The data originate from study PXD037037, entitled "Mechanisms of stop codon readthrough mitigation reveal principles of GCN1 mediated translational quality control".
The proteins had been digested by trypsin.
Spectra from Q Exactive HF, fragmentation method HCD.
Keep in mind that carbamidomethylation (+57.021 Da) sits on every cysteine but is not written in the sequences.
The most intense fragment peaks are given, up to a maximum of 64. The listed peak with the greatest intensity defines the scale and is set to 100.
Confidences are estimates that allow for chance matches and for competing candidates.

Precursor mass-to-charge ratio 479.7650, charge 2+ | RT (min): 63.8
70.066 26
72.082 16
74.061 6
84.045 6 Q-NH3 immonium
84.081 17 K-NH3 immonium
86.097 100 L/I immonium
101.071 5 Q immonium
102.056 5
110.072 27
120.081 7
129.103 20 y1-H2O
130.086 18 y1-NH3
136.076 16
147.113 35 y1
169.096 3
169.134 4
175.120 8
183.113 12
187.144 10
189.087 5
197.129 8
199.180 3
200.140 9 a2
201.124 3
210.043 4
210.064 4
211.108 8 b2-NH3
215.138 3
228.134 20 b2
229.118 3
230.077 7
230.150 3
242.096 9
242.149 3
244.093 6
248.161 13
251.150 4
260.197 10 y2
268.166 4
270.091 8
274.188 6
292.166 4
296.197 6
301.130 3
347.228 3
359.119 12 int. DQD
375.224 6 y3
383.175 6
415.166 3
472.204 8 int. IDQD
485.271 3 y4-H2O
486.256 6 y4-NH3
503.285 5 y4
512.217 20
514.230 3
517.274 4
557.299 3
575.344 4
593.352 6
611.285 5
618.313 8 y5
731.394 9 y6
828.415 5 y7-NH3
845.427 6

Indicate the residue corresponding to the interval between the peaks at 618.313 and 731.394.
Observed 113.081, residue mass 113.084, matched to leucine or isoleucine (L/I).

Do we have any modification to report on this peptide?
No, none.

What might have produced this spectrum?
  LNIDQDIK	near certain

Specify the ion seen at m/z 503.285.
It is y4 at m/z 503.285: the last 4 residues (QDIK), charge 1+.